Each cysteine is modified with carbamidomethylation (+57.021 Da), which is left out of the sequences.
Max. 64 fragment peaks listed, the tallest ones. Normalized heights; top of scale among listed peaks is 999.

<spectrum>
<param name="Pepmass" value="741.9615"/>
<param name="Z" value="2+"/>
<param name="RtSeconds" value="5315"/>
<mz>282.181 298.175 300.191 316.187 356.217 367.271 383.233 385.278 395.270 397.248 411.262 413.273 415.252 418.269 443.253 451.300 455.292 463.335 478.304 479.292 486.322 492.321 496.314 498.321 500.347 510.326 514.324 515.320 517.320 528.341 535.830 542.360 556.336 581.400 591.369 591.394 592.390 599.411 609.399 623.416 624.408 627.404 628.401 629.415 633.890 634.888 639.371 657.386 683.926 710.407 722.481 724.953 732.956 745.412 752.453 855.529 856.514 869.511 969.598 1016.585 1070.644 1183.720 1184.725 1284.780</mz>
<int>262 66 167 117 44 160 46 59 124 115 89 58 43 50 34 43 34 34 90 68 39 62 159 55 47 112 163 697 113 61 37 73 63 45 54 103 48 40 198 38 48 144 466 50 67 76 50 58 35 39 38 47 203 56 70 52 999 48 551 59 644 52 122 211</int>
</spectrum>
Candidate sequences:
* VVTLTLIDLPGLTK (50%)
* VVTLTLIDLPGITK (50%)
Leucine and isoleucine cannot be told apart here.
Observed mass: 1481.908 Da
Ions assigned (first sequence):
* 418.269 = y4
* 515.320 = y5
* 628.401 = y6
* 856.514 = y8
* 969.598 = y9
* 1070.644 = y10
* 535.830 = y10^2
* 1183.720 = y11
* 1284.780 = y12
* 300.191 = b3
* 413.273 = b4
* 514.324 = b5
* 627.404 = b6
* 855.529 = b8
* 633.890 = y12-18^2
* 683.926 = y13-17^2
* 282.181 = b3-18
* 395.270 = b4-18
* 496.314 = b5-18
* 609.399 = b6-18
* 722.481 = b7-18
* 385.278 = a4
* 599.411 = a6
* 732.956 = prec-18^2
* 298.175 = int. TLT-18
* 316.187 = int. TLT
* 415.252 = int. VTLT
* 443.253 = int. TLID

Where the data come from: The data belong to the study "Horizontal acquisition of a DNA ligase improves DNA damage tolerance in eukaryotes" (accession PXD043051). This one is from Adineta vaga. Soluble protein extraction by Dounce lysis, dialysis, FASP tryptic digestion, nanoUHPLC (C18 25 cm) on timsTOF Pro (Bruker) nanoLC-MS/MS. Sample details: material: whole animal soluble protein extract. The digest was prepared with trypsin. Acquisition instrument: timsTOF Pro.